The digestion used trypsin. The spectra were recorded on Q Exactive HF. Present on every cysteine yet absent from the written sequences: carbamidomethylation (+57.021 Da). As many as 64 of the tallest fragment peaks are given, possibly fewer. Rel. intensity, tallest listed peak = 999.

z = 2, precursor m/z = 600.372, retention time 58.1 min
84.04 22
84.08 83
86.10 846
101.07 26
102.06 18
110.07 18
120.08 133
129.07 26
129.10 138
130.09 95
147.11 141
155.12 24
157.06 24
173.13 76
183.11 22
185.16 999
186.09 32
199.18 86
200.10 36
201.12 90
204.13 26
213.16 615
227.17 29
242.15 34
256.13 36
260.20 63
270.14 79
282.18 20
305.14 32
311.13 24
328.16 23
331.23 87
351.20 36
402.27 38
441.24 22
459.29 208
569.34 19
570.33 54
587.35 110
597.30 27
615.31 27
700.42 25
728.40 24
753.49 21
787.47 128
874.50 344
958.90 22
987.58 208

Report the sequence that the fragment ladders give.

Precursor at m/z 600.372 and 2+, hence neutral mass 1198.729 Da.

The y series is read from the C-terminus and starts from water plus a proton (19.018):
y1 147.11: +128.09 = K
y2 260.20: +113.09 = L/I
y3 331.23: +71.03 = A
y4 402.27: +71.04 = A
y5 459.29: +57.02 = G
y6 587.35: +128.06 = Q
y8 787.47: +200.12 = a mass that would fit L/I + S, or T + V
y9 874.50: +87.03 = S
y10 987.58: +113.08 = L/I
From the end of the y ladder to the whole peptide (MH+): 212.16 = a mass that would fit L/I + V

From these steps alone: [212.16]LS[200.12]QGAALK. Leu and Ile weigh the same, so both are written L.

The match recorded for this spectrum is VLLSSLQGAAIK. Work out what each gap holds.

212.16: VL, 212.152 by calculation
200.12: SL, 200.116 by calculation
Its calculated mass is 1198.729 Da, and the precursor gives 1198.729.

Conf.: 0.99
Ions assigned: 84.04 Imm-Q-NH3, 84.08 Imm-K-NH3, 86.10 Imm-L/I, 101.07 Imm-Q, 129.07 internal GA, 129.10 y1-H2O, 130.09 y1-NH3, 147.11 y1, 173.13 internal LS-CO, 183.11 internal LS-H2O, 185.16 a2, 186.09 internal QG, 199.18 internal LL-CO, 200.10 internal GAA, 201.12 internal LS, 213.16 b2, 227.17 internal LL, 242.15 internal LQ, 260.20 y2, 328.16 internal QGAA, 331.23 y3, 402.27 y4, 459.29 y5, 570.33 y6-NH3, 587.35 y6, 787.47 y8, 874.50 y9, 987.58 y10